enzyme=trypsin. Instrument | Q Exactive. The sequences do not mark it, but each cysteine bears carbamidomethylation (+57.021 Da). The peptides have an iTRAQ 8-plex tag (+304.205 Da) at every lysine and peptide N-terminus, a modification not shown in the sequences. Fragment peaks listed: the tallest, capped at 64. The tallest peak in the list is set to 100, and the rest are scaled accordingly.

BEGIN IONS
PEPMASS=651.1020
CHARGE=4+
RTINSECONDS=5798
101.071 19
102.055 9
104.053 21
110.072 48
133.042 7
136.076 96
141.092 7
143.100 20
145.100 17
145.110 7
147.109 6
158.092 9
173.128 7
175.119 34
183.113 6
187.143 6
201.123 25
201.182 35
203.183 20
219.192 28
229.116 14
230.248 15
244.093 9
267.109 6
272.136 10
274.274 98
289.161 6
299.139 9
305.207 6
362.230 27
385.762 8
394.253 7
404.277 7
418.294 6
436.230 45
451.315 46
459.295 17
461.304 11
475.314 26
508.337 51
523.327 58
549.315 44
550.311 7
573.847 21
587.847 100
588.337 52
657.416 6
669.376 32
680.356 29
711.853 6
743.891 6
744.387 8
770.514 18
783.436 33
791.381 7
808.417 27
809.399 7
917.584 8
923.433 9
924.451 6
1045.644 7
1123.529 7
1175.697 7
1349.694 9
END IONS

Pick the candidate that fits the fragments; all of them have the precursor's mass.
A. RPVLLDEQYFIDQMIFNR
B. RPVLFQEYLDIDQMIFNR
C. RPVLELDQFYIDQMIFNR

Option B. The counts of b and y ions that match are 10 for A, 16 for B and 10 for C.

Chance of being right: 0.99
Assigned peaks: {"imm Q": 101.071, "imm E": 102.055, "imm M": 104.053, "imm Y": 136.076, "y1-NH3": 158.092, "y1": 175.119, "int. LD-CO": 201.123, "int. LD": 229.116, "int. DQ": 244.093, "y2-NH3": 272.136, "y2": 289.161, "b4^2": 385.762, "y3": 436.230, "b5^2": 459.295, "b6^2": 523.327, "y4": 549.315, "b7^2": 587.847, "b8^2": 669.376, "y5": 680.356, "b4": 770.514, "b10^2": 783.436, "y6-NH3": 791.381, "y6": 808.417, "b5": 917.584, "y7": 923.433, "b6": 1045.644}